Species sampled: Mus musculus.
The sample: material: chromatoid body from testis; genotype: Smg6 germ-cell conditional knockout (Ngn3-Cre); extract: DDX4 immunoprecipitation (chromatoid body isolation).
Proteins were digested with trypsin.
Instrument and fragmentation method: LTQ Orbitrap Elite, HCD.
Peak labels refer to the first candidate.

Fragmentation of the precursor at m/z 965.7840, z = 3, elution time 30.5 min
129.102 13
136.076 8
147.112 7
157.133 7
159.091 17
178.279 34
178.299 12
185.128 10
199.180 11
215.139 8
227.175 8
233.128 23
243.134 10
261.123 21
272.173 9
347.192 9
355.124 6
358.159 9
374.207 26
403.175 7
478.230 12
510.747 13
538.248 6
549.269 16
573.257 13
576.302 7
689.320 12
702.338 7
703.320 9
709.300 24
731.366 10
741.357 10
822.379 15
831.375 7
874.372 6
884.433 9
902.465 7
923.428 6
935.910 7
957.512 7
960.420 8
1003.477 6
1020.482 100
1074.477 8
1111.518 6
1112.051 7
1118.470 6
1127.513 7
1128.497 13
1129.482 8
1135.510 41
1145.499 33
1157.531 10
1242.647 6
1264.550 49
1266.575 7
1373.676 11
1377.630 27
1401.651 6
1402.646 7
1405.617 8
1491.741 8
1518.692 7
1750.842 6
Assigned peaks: 147.112 is y1 +K; 347.192 is y3 +AE; 478.230 is y4 +M; 549.269 is y5 +A; 709.300 is y6 +C[Carbamidomethyl]; 822.379 is y7 +L; 923.428 is y8 +T; 1020.482 is y9 +P; 510.747 is y9++; 1135.510 is y10 +D; 1264.550 is y11 +E; 1377.630 is y12 +L; 689.320 is y12++; 1750.842 is y15 +PYL; 403.175 is b3 +C[Carbamidomethyl]KN; 702.338 is b5 +WI; 831.375 is b6 +E; 960.420 is b7 +E; 1074.477 is b8 +N; 1145.499 is b9 +A; 573.257 is b9++; 1405.617 is b11 +PY; 703.320 is b11++; 1518.692 is b12 +L; 129.102 is y1-H2O; 1118.470 is y10-NH3; 1266.575 is b21-NH3++; 199.180 is internal LL-CO; 215.139 is internal TL; 227.175 is internal LL; 233.128 is internal PY-CO; 243.134 is internal IE; 261.123 is internal PY; 358.159 is internal LED; 374.207 is internal PYL; 136.076 is Imm-Y; 159.091 is Imm-W
What it could be:
- C[Carbamidomethyl]KNWIEENAPYLLEDPTLC[Carbamidomethyl]AMAEK | 0.99
Formula: C126H195N31O41S3; Calculated monoisotopic mass: 2894.3289 Da; Mass error: +0.4 ppm; Bonds covered: 18 of 23; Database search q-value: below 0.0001; Source protein: Aldo-keto reductase family 1, member C-like (Akr1cl, Q3UXL1); Protein positions: 223-246; Protein's organism: Mus musculus; Neutral mass: 2894.330 Da; Stretches of unproven order: C1-N3, W4-I5, P10-Y11, A22-E23